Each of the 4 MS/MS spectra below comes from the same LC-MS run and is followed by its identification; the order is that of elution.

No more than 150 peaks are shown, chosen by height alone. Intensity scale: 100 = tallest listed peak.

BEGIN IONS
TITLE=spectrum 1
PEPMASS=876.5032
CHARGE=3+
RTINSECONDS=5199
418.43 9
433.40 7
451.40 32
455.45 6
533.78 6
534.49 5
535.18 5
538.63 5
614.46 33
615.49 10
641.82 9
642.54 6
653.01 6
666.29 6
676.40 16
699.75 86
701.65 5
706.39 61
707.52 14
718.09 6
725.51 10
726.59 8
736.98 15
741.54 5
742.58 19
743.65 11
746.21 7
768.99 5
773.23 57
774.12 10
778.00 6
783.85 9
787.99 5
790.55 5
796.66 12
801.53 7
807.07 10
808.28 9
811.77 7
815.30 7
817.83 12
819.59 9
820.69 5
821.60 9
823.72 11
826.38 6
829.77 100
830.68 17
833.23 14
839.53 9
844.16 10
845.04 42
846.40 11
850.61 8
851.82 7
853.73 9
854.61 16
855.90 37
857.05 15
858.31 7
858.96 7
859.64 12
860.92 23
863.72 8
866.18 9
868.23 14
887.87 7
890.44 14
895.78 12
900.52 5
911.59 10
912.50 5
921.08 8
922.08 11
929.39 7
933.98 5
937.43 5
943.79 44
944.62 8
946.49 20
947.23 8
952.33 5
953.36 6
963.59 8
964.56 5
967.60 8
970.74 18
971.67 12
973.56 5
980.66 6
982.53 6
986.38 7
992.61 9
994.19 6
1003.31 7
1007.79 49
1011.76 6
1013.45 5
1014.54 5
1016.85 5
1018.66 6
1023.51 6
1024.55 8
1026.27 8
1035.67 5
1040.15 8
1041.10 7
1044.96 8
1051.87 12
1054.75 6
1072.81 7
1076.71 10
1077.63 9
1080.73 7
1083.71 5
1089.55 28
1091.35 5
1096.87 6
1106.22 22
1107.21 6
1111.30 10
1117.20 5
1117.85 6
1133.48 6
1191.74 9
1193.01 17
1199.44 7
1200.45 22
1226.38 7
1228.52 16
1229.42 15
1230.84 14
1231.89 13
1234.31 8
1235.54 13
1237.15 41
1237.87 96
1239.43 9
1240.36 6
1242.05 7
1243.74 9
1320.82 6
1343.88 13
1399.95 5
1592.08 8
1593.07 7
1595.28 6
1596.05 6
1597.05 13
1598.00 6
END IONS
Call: [TMTpro]-ISK[TMTpro]ESEDFIVEQYK[TMTpro]
Assignment confidence: 98%
Chemical formula: C101[13C]21H194N20[15N]6O36
What each peak is: 418.43 is b1 | 451.40 is y1 | 614.46 is y2 | 615.49 is y2 iso1 | 699.75 is b7(2+) | 725.51 is y3-17 | 742.58 is y3 | 743.65 is y3 iso1 | 773.23 is b8(2+) | 829.77 is b9(2+) | 846.40 is y11(2+) | 854.61 is y4-17 | 943.79 is b11(2+) | 970.74 is y5 | 971.67 is y5 iso1 | 1007.79 is b12(2+) | 1083.71 is y6 | 1089.55 is b13(2+) | 1230.84 is y7 | 1231.89 is y7 iso1

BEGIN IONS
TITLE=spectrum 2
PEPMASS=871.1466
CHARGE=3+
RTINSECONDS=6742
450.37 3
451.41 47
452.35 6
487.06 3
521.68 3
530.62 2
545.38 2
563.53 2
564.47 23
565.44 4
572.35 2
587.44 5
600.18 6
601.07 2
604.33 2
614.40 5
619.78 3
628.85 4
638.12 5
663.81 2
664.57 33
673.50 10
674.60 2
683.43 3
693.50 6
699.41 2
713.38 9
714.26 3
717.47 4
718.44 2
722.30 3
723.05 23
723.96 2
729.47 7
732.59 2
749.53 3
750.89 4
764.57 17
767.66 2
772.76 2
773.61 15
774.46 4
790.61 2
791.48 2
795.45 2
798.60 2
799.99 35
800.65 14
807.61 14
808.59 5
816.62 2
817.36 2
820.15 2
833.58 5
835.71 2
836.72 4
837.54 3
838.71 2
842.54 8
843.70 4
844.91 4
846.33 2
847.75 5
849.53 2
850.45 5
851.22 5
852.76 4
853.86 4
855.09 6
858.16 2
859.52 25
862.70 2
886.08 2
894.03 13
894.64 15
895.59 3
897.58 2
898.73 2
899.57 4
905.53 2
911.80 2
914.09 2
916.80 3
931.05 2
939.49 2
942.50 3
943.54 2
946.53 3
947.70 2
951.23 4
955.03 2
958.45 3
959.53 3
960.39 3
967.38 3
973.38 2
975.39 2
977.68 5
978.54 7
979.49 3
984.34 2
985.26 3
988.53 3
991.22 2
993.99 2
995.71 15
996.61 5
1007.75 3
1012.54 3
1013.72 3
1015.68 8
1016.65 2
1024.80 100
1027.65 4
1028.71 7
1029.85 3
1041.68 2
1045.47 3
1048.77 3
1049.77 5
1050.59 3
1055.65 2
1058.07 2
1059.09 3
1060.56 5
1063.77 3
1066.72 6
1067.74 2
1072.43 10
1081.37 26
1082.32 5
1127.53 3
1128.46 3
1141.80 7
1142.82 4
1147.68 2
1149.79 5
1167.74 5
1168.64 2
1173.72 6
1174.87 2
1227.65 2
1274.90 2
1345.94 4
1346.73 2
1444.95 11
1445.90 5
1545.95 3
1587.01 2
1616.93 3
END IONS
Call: [TMTpro]-GEFTGTYITAVTATSNEIK[TMTpro]
Assignment confidence: 99%
Chemical formula: C104[13C]14H189N23[15N]4O38
What each peak is: 451.41 is y1 | 452.35 is y1 iso1 | 564.47 is y2 | 565.44 is y2 iso1 | 664.57 is b10-18(2+) | 673.50 is b10(2+) | 693.50 is y3 | 723.05 is b11(2+) | 764.57 is b12-18(2+) | 773.61 is b12(2+) | 799.99 is b13-18(2+) | 807.61 is y4 | 808.59 is y4 iso1 | 859.52 is b14(2+) | 894.03 is b15-18(2+) | 894.64 is y5 | 895.59 is y5 iso1 | 897.58 is b6 | 977.68 is y6-18 | 995.71 is y6 | 996.61 is y6 iso1 | 1015.68 is b17-18(2+) | 1024.80 is b17(2+) | 1060.56 is b7 | 1066.72 is y7 | 1067.74 is y7 iso1 | 1072.43 is b18-18(2+) | 1081.37 is b18(2+) | 1149.79 is y8-18 | 1167.74 is y8 | 1168.64 is y8 iso1 | 1173.72 is b8 | 1174.87 is b8 iso1 | 1444.95 is b11 | 1445.90 is b11 iso1 | 1545.95 is b12 | 1616.93 is b13

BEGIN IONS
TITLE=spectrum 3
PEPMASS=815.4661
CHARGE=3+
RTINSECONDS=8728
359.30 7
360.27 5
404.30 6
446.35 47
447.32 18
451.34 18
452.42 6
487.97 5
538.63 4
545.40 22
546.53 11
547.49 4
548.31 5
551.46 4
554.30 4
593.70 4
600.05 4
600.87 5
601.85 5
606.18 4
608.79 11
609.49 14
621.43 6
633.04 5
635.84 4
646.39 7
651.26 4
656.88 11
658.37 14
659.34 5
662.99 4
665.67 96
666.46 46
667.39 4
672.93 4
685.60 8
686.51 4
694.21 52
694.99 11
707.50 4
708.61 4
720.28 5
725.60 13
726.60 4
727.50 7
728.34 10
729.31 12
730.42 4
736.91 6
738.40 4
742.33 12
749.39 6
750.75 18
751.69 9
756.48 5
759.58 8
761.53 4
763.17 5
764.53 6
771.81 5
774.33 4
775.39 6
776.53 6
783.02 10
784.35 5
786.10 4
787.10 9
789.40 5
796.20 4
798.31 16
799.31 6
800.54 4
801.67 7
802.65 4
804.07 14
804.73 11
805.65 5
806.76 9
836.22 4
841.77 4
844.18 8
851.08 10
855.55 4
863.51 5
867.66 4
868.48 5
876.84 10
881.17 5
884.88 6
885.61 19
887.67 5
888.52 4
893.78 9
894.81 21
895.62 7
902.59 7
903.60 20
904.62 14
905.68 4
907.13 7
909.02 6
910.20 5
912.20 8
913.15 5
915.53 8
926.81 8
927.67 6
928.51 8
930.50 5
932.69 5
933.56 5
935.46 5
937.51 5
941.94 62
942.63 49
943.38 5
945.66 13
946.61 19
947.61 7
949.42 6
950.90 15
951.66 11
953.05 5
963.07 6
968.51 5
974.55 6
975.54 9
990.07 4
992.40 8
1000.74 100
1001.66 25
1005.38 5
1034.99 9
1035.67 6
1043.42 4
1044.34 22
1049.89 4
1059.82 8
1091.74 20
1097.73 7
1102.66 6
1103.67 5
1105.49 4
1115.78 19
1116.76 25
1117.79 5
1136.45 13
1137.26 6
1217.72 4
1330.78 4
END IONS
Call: [TMTpro]-VLEEQAQNLGLEGTLVSLAR
Assignment confidence: 90%
Chemical formula: C100[13C]7H183N27[15N]2O35
What each peak is: 359.30 is y3 | 404.30 is b1 | 446.35 is y4 | 447.32 is y4 iso1 | 545.40 is y5 | 646.39 is b3 | 658.37 is y6 | 659.34 is y6 iso1 | 665.67 is b9(2+) | 694.21 is b10(2+) | 750.75 is b11(2+) | 759.58 is y7 | 885.61 is b5-18 | 903.60 is b5 | 904.62 is b5 iso1 | 945.66 is y9 | 946.61 is a6 | 950.90 is b15(2+) | 974.55 is b6 | 1102.66 is b7 | 1115.78 is y11

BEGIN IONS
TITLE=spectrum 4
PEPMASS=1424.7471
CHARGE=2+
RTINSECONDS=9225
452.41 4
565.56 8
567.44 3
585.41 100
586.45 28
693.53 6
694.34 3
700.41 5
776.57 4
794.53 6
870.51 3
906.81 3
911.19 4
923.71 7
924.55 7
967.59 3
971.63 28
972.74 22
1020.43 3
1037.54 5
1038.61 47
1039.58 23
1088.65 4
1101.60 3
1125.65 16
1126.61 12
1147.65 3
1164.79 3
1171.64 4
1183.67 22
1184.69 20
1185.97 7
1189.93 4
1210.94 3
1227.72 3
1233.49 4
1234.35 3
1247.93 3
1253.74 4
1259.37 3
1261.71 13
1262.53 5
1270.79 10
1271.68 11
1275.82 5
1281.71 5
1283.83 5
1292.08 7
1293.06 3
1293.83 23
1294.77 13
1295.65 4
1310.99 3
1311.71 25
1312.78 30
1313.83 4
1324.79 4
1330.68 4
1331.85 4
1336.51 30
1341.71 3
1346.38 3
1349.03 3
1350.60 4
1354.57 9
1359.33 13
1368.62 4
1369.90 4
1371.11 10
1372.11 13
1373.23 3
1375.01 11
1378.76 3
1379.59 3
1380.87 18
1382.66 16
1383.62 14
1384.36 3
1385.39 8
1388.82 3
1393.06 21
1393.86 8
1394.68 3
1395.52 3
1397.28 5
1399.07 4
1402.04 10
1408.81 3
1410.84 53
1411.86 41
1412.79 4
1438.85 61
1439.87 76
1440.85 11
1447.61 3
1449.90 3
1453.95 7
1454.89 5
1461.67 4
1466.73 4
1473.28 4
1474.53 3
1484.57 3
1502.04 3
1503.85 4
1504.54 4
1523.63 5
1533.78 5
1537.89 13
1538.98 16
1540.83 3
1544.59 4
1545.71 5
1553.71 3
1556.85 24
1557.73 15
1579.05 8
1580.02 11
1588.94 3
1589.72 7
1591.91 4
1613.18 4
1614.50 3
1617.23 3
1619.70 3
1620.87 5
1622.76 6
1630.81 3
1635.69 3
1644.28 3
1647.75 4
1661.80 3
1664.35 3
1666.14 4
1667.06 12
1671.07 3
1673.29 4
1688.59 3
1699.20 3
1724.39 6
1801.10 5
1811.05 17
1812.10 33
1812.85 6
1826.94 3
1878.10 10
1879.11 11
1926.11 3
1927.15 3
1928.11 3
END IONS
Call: [TMTpro]-FLQTEDSWVPASPDTGLDPLTVR
Assignment confidence: 99%
Chemical formula: C122[13C]7H199N29[15N]2O41
What each peak is: 452.41 is b1 | 565.56 is b2 | 567.44 is y5-18 | 585.41 is y5 | 586.45 is y5 iso1 | 693.53 is b3 | 694.34 is b3 iso1 | 700.41 is y6 | 776.57 is b4-18 | 794.53 is b4 | 870.51 is y8 | 923.71 is b5 | 971.63 is y9 | 972.74 is y9 iso1 | 1038.61 is b6 | 1039.58 is b6 iso1 | 1125.65 is b7 | 1126.61 is b7 iso1 | 1183.67 is y11 | 1184.69 is y11 iso1 | 1253.74 is y12-17 | 1270.79 is y12 | 1293.83 is b8-18 | 1311.71 is b8 | 1341.71 is y13 | 1410.84 is b9 | 1411.86 is b9 iso1 | 1438.85 is y14 | 1537.89 is y15 | 1538.98 is y15 iso1 | 1811.05 is y17 | 1878.10 is b14 | 1879.11 is b14 iso1 | 1926.11 is y18 | 1927.15 is y18 iso1

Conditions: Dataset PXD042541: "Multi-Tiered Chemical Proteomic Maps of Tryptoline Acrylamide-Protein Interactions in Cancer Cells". The sample derives from Homo sapiens. Recorded for this sample: strain: Ramos; material: cells. Protease used: trypsin. The data were collected using CID fragmentation. Low-resolution MS/MS; allow 0.5 m/z on fragment masses.